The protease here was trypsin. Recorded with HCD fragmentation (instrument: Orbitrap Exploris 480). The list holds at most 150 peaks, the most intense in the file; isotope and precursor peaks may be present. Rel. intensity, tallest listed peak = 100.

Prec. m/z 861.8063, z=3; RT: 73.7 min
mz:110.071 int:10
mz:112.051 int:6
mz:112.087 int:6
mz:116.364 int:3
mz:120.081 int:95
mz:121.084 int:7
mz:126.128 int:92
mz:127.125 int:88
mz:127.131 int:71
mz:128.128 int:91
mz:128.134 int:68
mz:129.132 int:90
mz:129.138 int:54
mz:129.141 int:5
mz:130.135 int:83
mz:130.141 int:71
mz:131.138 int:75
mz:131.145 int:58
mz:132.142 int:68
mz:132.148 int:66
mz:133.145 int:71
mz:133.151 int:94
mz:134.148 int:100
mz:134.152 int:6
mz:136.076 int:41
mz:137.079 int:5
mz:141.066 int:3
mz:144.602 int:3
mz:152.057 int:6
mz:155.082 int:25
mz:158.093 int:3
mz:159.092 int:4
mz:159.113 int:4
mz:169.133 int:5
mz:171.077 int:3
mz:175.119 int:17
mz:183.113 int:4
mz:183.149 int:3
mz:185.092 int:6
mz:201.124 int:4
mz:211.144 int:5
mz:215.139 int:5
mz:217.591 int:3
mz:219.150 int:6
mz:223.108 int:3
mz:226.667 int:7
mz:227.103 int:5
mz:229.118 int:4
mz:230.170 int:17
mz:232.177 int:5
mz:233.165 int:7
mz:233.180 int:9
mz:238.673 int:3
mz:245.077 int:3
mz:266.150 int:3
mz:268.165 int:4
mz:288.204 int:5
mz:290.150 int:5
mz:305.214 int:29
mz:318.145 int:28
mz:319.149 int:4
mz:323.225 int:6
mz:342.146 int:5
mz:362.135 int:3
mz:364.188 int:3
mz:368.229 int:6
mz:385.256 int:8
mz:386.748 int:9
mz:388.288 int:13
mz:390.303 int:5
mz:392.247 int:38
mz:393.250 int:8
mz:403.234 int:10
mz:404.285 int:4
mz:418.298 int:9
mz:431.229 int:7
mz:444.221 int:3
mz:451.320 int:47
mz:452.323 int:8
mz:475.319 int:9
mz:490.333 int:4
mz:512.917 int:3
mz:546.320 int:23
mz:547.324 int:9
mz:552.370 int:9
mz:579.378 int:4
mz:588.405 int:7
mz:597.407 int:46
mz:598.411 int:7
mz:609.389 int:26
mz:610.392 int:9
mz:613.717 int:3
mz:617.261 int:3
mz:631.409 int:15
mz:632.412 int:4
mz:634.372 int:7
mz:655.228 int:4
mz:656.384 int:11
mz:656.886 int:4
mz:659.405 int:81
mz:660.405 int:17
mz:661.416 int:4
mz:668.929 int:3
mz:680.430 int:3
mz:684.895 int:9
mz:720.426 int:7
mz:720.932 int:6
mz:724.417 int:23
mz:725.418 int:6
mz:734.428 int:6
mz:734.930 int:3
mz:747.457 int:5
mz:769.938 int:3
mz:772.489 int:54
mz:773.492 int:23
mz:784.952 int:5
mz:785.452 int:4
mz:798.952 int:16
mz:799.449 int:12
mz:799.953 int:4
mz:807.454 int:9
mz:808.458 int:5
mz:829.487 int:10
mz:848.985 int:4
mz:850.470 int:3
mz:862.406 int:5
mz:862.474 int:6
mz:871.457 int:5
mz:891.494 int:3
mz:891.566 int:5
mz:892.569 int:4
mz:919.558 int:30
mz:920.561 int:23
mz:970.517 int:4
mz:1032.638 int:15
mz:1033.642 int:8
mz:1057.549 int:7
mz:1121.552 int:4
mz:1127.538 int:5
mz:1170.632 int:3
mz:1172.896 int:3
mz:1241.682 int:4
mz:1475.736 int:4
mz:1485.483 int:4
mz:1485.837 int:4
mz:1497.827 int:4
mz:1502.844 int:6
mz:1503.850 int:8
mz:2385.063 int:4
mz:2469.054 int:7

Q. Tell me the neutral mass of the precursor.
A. 2582.397 Da; that is (m/z − 1.00728) times 3.

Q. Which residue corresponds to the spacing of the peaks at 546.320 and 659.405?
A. Spacing 113.085 -> leucine or isoleucine (L/I), residue mass 113.084.

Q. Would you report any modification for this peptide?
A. Reportable modification: yes; a TMTpro tag on the N-terminus, oxidation on M14, deamidation on N15 and a TMTpro tag on K18.

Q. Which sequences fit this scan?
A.
#1 (tmtpro)-SPGIIFIPGYLSYM(ox)N(deam)GTK(tmtpro), very strong

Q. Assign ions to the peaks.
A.
- immonium F, 120.081
- immonium F M+1, 121.084
- reporter ion, 126.128
- reporter ion, 127.125
- reporter ion, 127.131
- reporter ion, 128.128
- reporter ion, 128.134
- reporter ion, 129.132
- reporter ion, 129.138
- reporter ion, 129.141
- reporter ion, 130.135
- reporter ion, 130.141
- reporter ion, 131.138
- reporter ion, 131.145
- reporter ion, 132.142
- reporter ion, 132.148
- reporter ion, 133.145
- reporter ion, 133.151
- reporter ion, 134.148
- reporter ion, 134.152
- immonium Y, 136.076
- immonium Y M+1, 137.079
- internal-PG, 155.082
- internal-LS-H2O, 183.113
- internal-IP-CO, 183.149
- internal-LS, 201.124
- internal-IP, 211.144
- internal-PGI, 268.165
- intact tag, 305.214
- internal-PGY, 318.145
- internal-PGY M+1, 319.149
- internal-YLS, 364.188
- b1, 392.247
- b1 M+1, 393.250
- internal-IPGY, 431.229
- y1, 451.320
- y1 M+1, 452.323
- b3, 546.320
- b3 M+1, 547.324
- y2, 552.370
- y3, 609.389
- y3 M+1, 610.392
- a4, 631.409
- a4 M+1, 632.412
- b4, 659.405
- b4 M+1, 660.405
- y4, 724.417
- y4 M+1, 725.418
- b5, 772.489
- b5 M+1, 773.492
- y5-CH4SO, 807.454
- y5-CH4SO M+1, 808.458
- y5, 871.457
- a6, 891.566
- a6 M+1, 892.569
- b6, 919.558
- b6 M+1, 920.561
- y6-CH4SO, 970.517
- b7, 1032.638
- b7 M+1, 1033.642
- y7-CH4SO, 1057.549
- y7, 1121.552
- y8-CH4SO, 1170.632

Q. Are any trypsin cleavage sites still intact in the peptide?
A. Missed cleavages: none.

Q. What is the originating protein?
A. Palmitoyl-protein thioesterase ABHD10, mitochondrial (ABHD10, Q9NUJ1), residues 75 to 92.